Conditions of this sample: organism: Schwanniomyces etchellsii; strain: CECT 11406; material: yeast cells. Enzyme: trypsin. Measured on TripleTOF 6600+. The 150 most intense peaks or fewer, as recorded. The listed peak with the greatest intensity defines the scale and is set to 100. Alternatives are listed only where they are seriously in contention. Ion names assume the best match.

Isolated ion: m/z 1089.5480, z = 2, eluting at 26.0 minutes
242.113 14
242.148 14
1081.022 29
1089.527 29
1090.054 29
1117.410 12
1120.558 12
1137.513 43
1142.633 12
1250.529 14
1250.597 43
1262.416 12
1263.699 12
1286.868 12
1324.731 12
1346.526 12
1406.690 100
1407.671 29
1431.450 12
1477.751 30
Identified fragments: y13 1406.690, y10 1137.513, y11 1250.597, prec-NH3++ 1081.022, b3-H2O 242.113, internal LQ 242.148, b12 1142.633
Top hit: TASVLQTAGVLTDSSEEINSR
Match probability: 60%
Other candidates: n/a
Measured neutral mass: 2177.081 Da